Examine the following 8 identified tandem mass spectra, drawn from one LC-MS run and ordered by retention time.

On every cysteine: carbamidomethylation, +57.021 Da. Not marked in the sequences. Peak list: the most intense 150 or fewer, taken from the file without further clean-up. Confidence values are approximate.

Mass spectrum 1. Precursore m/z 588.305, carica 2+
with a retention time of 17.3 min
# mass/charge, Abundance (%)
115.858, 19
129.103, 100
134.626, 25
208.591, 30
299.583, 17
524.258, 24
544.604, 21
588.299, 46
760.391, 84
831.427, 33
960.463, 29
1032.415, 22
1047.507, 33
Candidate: KSEAPSGESRK
Chance of being right: 90%
Cleavages seen: 4 of 10 | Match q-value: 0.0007
Fragment annotation: 760.391 [y7], 831.427 [y8], 960.463 [y9], 1047.507 [y10], 524.258 [y10^2+], 129.103 [y1-18], 588.299 [prec^2+]

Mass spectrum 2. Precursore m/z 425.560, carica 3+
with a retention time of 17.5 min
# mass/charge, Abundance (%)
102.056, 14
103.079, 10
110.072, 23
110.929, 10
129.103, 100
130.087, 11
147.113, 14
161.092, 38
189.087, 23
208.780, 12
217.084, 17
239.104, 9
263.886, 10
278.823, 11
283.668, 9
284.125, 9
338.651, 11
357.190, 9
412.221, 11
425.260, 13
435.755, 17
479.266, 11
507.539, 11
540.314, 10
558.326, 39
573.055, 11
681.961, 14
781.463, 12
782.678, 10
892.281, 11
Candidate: TSESPSKPGEKK
Chance of being right: 90%
Cleavages seen: 4 of 11 | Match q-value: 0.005 | Source protein: Isoform 5 of Calpastatin (CAST, P20810-5)
Fragment annotation: 147.113 [y1], 558.326 [y5], 435.755 [y8^2+], 189.087 [b2], 129.103 [y1-18], 130.087 [y1-17], 540.314 [y5-18], 161.092 [a2], 284.125 [int(PGE)], 412.221 [int(KPGE)], 102.056 [imm. E]

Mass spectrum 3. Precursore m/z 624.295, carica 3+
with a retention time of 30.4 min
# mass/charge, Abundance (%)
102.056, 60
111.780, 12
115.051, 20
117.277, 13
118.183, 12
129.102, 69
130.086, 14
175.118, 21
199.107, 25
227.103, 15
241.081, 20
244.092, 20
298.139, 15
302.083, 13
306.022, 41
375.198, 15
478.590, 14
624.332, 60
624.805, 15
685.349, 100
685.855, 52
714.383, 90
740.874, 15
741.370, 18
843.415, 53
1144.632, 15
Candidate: GGEEEPEATKEPLEAER
Chance of being right: 90%
Cleavages seen: 7 of 16 | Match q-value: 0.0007 | Source protein: Paralemmin-3 (PALM3, A6NDB9)
Fragment annotation: 175.118 [y1], 375.198 [y3], 714.383 [y6], 843.415 [y7], 685.349 [y12^2+], 115.051 [b2], 244.092 [b3], 740.874 [y13-18^2+], 199.107 [int(EP-28)], 227.103 [int(EP)], 298.139 [int(PEA)], 102.056 [imm. E], 685.855 [y12^2+ M+1], 741.370 [y13-18^2+ M+1]

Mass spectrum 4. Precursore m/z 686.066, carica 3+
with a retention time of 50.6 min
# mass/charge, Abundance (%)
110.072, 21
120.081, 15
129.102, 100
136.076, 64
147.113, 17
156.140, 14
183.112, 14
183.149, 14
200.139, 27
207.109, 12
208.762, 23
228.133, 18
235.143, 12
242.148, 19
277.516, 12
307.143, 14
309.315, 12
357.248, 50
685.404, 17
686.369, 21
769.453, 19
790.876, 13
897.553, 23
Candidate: QVYVDKLAELKNLGQPIK
Chance of being right: 90%
Cleavages seen: 5 of 17 | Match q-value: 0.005 | Source protein: Heat shock 70 kDa protein 4 (HSPA4, P34932)
Fragment annotation: 147.113 [y1], 357.248 [y3], 769.453 [y7], 897.553 [y8], 228.133 [b2], 129.102 [y1-18], 200.139 [a2], 136.076 [imm. Y]

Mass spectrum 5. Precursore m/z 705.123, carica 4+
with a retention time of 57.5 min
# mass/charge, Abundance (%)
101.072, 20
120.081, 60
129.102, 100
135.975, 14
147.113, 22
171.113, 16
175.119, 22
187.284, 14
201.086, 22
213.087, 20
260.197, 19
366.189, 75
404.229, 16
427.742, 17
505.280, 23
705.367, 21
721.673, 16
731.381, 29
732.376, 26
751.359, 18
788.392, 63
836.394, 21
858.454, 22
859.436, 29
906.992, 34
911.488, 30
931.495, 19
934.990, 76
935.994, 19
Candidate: FKQMTEAIGPSTIRDLAVAGPEMQVK
Chance of being right: 90%
Cleavages seen: 8 of 25 | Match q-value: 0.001 | Source protein: Major vault protein (MVP, Q14764)
Fragment annotation: 147.113 [y1], 505.280 [y4], 731.381 [y6], 366.189 [y6^2+], 788.392 [y7], 859.436 [y8], 934.990 [y18^2+], 404.229 [b3], 836.394 [b7], 129.102 [y1-18], 171.113 [int(IG)], 201.086 [int(EA)], 101.072 [imm. Q], 120.081 [imm. F]

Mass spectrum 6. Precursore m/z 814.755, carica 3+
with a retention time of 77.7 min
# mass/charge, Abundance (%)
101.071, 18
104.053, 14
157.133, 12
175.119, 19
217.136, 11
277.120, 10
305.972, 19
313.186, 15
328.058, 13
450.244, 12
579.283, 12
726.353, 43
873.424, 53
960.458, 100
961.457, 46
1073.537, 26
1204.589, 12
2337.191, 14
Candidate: LAQAGNEKLELAMLSFFEQFR
Chance of being right: 90%
Cleavages seen: 9 of 20 | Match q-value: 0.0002 | Source protein: Exportin-7 (XPO7, Q9UIA9)
Fragment annotation: 175.119 [y1], 450.244 [y3], 579.283 [y4], 726.353 [y5], 873.424 [y6], 960.458 [y7], 1073.537 [y8], 1204.589 [y9], 313.186 [b3], 157.133 [a2], 277.120 [int(FE)], 101.071 [imm. Q], 104.053 [imm. M], 961.457 [y7 M+1]

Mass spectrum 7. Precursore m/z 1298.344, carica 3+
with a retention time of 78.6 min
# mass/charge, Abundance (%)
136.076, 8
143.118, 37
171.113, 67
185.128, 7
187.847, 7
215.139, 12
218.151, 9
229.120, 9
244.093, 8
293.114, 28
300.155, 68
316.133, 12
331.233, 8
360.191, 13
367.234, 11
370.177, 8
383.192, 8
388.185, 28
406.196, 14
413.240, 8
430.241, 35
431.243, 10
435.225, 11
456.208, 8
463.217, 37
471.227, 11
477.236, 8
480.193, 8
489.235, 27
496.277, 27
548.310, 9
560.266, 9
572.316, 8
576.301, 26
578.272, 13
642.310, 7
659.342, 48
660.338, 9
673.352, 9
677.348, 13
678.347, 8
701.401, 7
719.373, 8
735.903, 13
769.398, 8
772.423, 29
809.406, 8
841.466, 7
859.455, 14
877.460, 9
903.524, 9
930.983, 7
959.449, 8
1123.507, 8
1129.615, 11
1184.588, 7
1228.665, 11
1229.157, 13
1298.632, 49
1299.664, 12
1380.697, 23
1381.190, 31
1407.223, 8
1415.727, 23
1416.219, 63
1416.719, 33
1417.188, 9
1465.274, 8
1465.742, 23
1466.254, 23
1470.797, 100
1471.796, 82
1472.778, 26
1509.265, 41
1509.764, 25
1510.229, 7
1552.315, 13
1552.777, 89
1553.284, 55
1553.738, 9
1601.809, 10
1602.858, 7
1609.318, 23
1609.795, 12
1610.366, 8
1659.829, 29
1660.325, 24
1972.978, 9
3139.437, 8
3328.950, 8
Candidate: AVEYLTLSSVASTDVLATVLEEMPPFPERESSILAK
Chance of being right: 90%
Cleavages seen: 17 of 35 | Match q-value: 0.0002 | Source protein: AP-2 complex subunit alpha-1 (AP2A1, O95782)
Fragment annotation: 218.151 [y2], 331.233 [y3], 903.524 [y8], 1129.615 [y10], 1470.797 [y13], 735.903 [y13^2+], 1601.809 [y14], 1972.978 [y17], 1228.665 [y22^2+], 1415.727 [y26^2+], 1465.274 [y27^2+], 1552.315 [y29^2+], 171.113 [b2], 300.155 [b3], 463.217 [b4], 576.301 [b5], 677.348 [b6], 877.460 [b8], 1407.223 [y26-17^2+], 659.342 [b6-18], 772.423 [b7-18], 859.455 [b8-18], 143.118 [a2], 435.225 [a4], 548.310 [a5], 185.128 [int(LA)], 215.139 [int(LT)], 229.120 [int(VE)], 293.114 [int(EY)], 388.185 [int(EYL-18)], 406.196 [int(EYL)], 136.076 [imm. Y], 678.347 [b6 M+1], 1229.157 [y22^2+ M+1], 1416.219 [y26^2+ M+1], 1416.719 [y26^2+ M+2], 1471.796 [y13 M+1]

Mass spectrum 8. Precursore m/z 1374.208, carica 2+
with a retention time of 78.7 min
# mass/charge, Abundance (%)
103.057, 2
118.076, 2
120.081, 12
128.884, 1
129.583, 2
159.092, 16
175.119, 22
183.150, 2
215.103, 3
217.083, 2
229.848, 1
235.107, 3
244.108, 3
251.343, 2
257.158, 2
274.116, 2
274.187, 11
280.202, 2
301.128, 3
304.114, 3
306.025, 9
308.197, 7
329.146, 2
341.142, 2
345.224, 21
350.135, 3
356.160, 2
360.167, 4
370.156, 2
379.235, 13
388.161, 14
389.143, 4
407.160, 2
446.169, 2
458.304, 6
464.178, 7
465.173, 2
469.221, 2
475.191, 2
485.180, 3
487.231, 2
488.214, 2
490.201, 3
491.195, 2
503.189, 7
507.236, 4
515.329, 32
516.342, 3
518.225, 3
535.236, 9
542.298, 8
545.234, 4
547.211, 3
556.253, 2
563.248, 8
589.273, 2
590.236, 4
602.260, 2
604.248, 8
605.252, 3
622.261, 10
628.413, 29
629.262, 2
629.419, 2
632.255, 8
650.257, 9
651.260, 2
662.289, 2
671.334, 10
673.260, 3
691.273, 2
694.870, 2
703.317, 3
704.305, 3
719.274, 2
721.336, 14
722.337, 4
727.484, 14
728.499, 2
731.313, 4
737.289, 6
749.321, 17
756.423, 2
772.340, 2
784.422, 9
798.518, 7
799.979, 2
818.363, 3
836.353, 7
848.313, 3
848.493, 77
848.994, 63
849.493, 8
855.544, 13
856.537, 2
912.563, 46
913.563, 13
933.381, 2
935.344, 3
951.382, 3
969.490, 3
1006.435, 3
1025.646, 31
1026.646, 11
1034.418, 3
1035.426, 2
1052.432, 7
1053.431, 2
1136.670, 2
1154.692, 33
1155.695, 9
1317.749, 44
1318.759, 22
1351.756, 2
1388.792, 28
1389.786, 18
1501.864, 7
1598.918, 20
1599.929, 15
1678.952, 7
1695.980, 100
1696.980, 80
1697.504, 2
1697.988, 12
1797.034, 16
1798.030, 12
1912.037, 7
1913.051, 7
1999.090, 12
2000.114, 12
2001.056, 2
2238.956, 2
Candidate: VDFSGGWSDTPPLAYELGGAVLGLAVR
Chance of being right: 99%
Cleavages seen: 22 of 26 | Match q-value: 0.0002 | Source protein: L-fucose kinase (FCSK, Q8N0W3)
Fragment annotation: 175.119 [y1], 274.187 [y2], 345.224 [y3], 458.304 [y4], 515.329 [y5], 628.413 [y6], 727.484 [y7], 798.518 [y8], 855.544 [y9], 912.563 [y10], 1025.646 [y11], 1154.692 [y12], 1317.749 [y13], 1388.792 [y14], 1501.864 [y15], 1598.918 [y16], 1695.980 [y17], 848.493 [y17^2+], 1797.034 [y18], 1912.037 [y19], 1999.090 [y20], 215.103 [b2], 563.248 [b6], 749.321 [b7], 836.353 [b8], 951.382 [b9], 1052.432 [b10], 257.158 [y2-17], 1136.670 [y12-18], 1678.952 [y17-17], 488.214 [b5-18], 545.234 [b6-18], 731.313 [b7-18], 933.381 [b9-18], 1034.418 [b10-18], 217.083 [int(DT)], 235.107 [int(FS)], 244.108 [int(GW)], 274.116 [int(WS)], 301.128 [int(GGW)], 304.114 [int(SDT)], 308.197 [int(PPL)], 350.135 [int(DFS)], 379.235 [int(PPLA)], 388.161 [int(SGGW)], 389.143 [int(WSD)], 446.169 [int(GWSD)], 542.298 [int(PPLAY)], 120.081 [imm. F], 159.092 [imm. W], 629.419 [y6 M+1], 848.994 [y17^2+ M+1], 849.493 [y17^2+ M+2], 913.563 [y10 M+1], 1026.646 [y11 M+1], 1035.426 [b10-18 M+1], 1053.431 [b10 M+1], 1155.695 [y12 M+1], 1318.759 [y13 M+1], 1389.786 [y14 M+1], 1599.929 [y16 M+1], 1696.980 [y17 M+1], 1697.988 [y17 M+2], 1798.030 [y18 M+1], 1913.051 [y19 M+1]

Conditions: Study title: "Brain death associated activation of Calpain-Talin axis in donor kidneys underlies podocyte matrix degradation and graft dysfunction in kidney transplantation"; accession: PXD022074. The sample was prepared from Homo sapiens. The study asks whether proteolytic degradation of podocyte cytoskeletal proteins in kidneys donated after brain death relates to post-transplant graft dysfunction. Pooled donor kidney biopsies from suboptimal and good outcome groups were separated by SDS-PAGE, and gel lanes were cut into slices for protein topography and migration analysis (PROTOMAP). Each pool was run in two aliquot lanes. The sample: run type: fraction series; material: kidney cortex biopsy, pooled; fraction: gel slice 07. Protease for the digest: trypsin. Data were collected on Q Exactive HF.